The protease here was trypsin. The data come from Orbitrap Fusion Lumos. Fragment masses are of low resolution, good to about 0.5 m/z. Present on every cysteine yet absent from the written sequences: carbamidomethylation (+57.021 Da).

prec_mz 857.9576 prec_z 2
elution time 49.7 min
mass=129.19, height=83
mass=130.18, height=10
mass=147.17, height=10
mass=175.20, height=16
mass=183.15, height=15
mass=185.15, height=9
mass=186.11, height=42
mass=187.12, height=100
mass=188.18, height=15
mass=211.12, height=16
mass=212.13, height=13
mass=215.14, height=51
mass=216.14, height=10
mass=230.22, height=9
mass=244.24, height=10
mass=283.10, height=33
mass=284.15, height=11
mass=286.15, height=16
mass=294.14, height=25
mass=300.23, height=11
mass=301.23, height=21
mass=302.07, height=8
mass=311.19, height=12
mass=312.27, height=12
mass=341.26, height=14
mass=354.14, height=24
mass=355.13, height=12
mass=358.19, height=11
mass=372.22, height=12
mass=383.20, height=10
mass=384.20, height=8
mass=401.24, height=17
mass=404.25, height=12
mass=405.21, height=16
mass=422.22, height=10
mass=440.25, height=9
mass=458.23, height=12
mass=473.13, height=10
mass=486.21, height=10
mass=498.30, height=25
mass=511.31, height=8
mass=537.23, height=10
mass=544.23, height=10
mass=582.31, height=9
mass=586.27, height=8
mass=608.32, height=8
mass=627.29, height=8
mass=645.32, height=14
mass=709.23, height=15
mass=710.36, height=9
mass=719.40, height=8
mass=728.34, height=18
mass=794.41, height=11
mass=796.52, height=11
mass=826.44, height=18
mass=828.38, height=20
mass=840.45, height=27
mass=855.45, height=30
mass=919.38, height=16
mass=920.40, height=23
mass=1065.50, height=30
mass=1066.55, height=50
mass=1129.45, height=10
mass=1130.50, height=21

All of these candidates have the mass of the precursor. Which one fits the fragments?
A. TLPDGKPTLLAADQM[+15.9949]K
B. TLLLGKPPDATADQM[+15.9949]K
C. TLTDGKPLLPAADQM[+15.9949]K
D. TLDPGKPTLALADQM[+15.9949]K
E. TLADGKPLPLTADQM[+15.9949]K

Which one? E, TLADGKPLPLTADQM[+15.9949]K. The number of matched b and y ions is 9 for A, 8 for B, 7 for C, 8 for D and 14 for E.

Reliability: 99%
Identified fragments: y1 147.17; y2 294.14; y3 422.22; y4 537.23; y5 608.32; y6 709.23; y8 919.38; y10 1129.45; b2 215.14; b3 286.15; b4 401.24; b5 458.23; b6 586.27; b8 796.52; y1-H2O 129.19; y3-H2O 404.25; y3-NH3 405.21; b4-H2O 383.20; b5-H2O 440.25; a2 187.12